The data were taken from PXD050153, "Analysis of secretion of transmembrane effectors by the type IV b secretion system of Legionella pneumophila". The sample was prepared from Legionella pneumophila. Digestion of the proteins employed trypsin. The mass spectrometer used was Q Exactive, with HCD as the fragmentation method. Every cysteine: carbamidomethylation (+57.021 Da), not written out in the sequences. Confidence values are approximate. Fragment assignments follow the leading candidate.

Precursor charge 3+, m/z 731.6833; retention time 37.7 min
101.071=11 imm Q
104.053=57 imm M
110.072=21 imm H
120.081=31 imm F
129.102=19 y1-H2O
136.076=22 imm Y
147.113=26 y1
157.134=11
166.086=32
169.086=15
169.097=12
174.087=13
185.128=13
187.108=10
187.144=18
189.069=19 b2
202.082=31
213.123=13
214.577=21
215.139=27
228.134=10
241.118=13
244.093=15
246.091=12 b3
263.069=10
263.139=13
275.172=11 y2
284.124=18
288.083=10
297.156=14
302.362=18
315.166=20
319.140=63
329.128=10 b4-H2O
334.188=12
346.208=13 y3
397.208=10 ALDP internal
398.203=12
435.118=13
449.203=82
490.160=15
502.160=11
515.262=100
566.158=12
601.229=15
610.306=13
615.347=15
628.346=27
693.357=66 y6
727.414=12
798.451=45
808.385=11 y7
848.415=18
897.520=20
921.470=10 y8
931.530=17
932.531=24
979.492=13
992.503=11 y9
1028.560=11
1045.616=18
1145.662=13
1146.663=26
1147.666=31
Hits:
  MGGTAAFIDAEHALDPSYAQK 90%
Mods: none | Chemical formula: C96H145N25O32S | Precursor error: +3.3 ppm | Source protein: Protein RecA (recA, Q05358) | Location: 86-106 | Organism: Legionella pneumophila